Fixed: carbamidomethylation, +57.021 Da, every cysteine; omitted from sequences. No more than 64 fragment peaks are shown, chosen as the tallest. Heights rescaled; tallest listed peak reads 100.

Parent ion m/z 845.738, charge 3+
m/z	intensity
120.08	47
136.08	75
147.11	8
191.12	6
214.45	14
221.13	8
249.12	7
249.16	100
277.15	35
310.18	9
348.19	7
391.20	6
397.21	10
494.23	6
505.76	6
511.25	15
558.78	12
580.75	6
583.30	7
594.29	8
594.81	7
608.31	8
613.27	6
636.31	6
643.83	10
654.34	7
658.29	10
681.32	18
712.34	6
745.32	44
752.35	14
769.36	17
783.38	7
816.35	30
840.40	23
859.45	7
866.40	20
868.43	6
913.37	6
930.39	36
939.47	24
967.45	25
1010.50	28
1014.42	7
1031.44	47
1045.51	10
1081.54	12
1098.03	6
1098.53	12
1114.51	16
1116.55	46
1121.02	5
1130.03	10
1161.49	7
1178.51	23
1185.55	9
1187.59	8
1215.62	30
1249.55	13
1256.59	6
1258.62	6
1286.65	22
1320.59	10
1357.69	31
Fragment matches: 147.11 (y1+), 310.18 (y2+), 397.21 (y3+), 511.25 (y4+), 658.29 (y5+), 745.32 (y6+), 816.35 (y7+), 930.39 (y8+), 1031.44 (y9+), 1178.51 (y10+), 1249.55 (y11+), 1320.59 (y12+), 1130.03 (y22++), 277.15 (b2+), 348.19 (b3+), 859.45 (b8+), 1045.51 (b10+), 1116.55 (b11+), 558.78 (b11++), 1215.62 (b12+), 608.31 (b12++), 1286.65 (b13+), 643.83 (b13++), 1357.69 (b14+), 939.47 (b19++), 594.29 (y5-CH4SO+), 681.32 (y6-CH4SO+), 752.35 (y7-CH4SO+), 866.40 (y8-CH4SO+), 913.37 (y8-NH3+), 967.45 (y9-CH4SO+), 1014.42 (y9-NH3+), 1114.51 (y10-CH4SO+), 1161.49 (y10-NH3+), 580.75 (y10-H2O++), 1185.55 (y11-CH4SO+), 1256.59 (y12-CH4SO+), 1098.03 (y22-CH4SO++), 1121.02 (y22-H2O++), 1098.53 (b11-H2O+), 249.16 (a2+), 221.13 (int(FT-CO)), 249.12 (int(FT)), 391.20 (int(AAFT)), 120.08 (Imm-F), 136.08 (Imm-Y)
Ranking:
1) YIAGVFAHADAVAAFTNASM(+15.99)NSYK	0.99
Modifications: oxidation on M20 | Theoretical neutral mass: 2534.1900 Da | Bonds covered: 17 of 23 | Protein: Glutamine synthetase (glnA, B9L8G1) | Residues whose order the peaks leave open: Y1-I2, G4-H8, A9-D10

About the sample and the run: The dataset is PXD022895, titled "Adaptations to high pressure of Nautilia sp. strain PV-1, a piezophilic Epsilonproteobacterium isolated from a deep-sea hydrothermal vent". The sample was taken from Nautilia sp. PV-1. Experimental condition: strain: PV-1; material: cells; genome: NZ_CP026530. Proteolysis: trypsin. Data were collected on Q Exactive HF.